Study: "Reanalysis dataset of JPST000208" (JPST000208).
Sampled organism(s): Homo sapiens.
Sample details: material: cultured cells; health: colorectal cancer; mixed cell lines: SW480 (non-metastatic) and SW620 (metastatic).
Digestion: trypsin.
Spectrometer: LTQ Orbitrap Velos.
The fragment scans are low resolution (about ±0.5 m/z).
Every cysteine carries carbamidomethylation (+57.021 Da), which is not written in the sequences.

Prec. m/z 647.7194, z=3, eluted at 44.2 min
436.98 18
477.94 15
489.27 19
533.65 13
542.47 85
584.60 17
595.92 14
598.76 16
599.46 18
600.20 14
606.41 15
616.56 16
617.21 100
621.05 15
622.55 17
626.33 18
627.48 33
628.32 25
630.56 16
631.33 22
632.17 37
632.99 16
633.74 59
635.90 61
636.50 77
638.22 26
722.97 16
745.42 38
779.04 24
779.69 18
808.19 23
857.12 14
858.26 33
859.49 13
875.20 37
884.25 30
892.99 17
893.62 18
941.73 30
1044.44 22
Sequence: RRLGLSTLGELKQNLSR [high]
Mods: none
Mass error: +4.3 ppm
Explained intensity: 35%
Cleavages seen: 7 of 16
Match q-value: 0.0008
Organism: Homo sapiens
Neutral mass: 1940.136 Da
Residues the ladder does not order: R2-L8, N14-R17
Assignments:
477.94  b9(2+)
489.27  y4
542.47  b10(2+)
598.76  b11(2+)
600.20  y5-NH3
617.21  y5
745.42  y6
858.26  y7
884.25  b16(2+) or y16-H2O(2+)
892.99  y16(2+)
1044.44  y9